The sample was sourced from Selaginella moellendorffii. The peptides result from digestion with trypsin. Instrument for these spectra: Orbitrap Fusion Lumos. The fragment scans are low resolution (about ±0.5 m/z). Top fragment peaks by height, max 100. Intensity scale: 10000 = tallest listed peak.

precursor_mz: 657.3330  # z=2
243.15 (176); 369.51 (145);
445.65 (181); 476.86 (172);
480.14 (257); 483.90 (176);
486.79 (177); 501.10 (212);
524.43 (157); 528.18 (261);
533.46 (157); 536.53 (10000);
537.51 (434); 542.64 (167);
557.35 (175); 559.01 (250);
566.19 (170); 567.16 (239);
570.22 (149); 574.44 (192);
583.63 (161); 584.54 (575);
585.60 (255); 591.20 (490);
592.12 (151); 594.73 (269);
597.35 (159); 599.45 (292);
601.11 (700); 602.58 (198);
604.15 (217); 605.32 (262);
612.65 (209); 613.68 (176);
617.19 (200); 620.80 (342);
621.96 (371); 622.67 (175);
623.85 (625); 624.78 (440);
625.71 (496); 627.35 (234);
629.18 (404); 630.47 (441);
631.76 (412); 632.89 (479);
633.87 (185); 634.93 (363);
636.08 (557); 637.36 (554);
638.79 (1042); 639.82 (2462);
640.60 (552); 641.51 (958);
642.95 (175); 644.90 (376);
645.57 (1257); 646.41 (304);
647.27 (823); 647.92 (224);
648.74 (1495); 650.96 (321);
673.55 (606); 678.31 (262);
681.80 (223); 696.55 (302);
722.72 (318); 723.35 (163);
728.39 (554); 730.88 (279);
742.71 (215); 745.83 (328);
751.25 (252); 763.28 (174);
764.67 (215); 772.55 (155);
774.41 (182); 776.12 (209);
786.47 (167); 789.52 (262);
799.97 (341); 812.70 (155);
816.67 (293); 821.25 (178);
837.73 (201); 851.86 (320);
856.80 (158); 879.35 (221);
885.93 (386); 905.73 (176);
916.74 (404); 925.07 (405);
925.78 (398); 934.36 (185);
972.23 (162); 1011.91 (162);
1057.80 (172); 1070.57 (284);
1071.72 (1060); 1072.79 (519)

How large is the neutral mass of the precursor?
Result 1312.651 Da; calc: (m/z − 1.00728) × 2.

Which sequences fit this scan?
* LEPASNSELEPK - 0.90

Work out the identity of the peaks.
536.53 y10²⁺; 1070.57 b10; 1071.72 y10; 1072.79 y10 13C

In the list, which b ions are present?
b10.

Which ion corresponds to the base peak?
m/z 536.53 represents y10²⁺, namely the last 10 residues (PASNSELEPK), charge 2+.